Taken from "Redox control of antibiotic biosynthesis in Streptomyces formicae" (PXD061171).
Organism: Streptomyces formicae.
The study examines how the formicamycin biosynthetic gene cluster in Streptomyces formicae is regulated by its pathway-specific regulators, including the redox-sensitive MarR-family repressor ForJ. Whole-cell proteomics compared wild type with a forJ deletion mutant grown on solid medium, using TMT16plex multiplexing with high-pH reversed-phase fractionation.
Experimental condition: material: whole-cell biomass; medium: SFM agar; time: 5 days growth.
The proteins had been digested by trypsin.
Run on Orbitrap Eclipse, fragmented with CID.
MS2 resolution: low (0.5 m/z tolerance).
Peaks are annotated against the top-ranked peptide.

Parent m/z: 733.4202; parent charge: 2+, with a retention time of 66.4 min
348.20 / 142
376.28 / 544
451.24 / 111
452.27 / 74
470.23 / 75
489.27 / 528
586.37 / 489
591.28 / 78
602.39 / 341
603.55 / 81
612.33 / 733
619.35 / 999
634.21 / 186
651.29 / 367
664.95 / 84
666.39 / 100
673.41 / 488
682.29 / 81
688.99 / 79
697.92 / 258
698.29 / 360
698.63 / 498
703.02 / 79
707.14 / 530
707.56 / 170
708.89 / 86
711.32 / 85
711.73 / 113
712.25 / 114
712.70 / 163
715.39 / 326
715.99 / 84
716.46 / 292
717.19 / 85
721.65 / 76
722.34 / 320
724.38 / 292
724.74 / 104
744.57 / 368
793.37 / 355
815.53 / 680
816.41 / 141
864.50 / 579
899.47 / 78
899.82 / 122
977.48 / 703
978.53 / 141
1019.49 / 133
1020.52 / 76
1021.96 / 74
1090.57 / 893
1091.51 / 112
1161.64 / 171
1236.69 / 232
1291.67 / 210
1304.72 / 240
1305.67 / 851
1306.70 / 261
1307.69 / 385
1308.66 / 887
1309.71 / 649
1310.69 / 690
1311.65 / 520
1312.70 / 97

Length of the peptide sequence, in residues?
11 residues in total.

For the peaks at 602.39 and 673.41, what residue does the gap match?
That is a gap of 71.02, so it matches alanine (A) (residue mass 71.04).

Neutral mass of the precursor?
Multiplying (m/z − 1.00728) by 2 gives a neutral mass of 1464.826 Da.

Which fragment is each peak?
[(348.20, "a1"), (376.28, "b1"), (489.27, "b2 or y9++"), (602.39, "b3"), (603.55, "b3 iso1"), (634.21, "y5-NH3"), (651.29, "y5"), (673.41, "b4"), (722.34, "y6"), (724.38, "prec-H2O++"), (744.57, "b5"), (793.37, "y7"), (815.53, "b6"), (816.41, "b6 iso1"), (864.50, "y8"), (977.48, "y9"), (978.53, "y9 iso1"), (1090.57, "y10"), (1091.51, "y10 iso1"), (1291.67, "b10")]

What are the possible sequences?
[TMTpro]-AILAAAPYSER (0.99)

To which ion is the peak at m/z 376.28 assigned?
m/z 376.28 represents b1, namely the first residue (A), charge 1+.

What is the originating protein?
Dienelactone hydrolase family (KY5_2047c, A0A291Q6E7), residues 63 to 73.

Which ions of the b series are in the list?
b1, b3, b4, b5, b6 and b10.

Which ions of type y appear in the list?
y5, y6, y7, y8, y9 and y10.